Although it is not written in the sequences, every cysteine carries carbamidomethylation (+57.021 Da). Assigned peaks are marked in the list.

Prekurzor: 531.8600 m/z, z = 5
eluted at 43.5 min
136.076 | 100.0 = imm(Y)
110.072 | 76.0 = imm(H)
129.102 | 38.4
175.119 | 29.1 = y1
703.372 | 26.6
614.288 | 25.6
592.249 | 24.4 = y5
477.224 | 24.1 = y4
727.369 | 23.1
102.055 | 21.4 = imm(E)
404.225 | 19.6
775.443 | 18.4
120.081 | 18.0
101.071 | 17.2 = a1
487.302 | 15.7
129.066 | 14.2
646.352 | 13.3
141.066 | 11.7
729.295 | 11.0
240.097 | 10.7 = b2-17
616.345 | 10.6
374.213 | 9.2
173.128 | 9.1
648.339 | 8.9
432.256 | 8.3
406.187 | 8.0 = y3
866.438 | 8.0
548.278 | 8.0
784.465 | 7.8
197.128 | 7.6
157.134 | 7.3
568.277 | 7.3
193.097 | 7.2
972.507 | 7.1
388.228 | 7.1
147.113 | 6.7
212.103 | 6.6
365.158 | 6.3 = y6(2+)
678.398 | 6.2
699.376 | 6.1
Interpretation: QQLQ(deam)TTRQELSHALYQHDAACR (0.15) or QQ(deam)LQTTRQELSHALYQHDAACR (0.15) or QQLQTTRQELSHALYQ(deam)HDAACR (0.15) or QQLQTTRQ(deam)ELSHALYQHDAACR (0.10) or something else (0.45)
Positional isomers that this scan does not fully resolve.
Neutral mass: 2654.264 Da

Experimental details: The analysed material came from Homo sapiens. Experimental condition: material: peripheral blood mononuclear cells; treatment: inflammatory stimulation; extract: nuclear proteins; method: Q Exactive LC-MS/MS. Enzymatic digestion was performed using trypsin. Ions fragmented via HCD.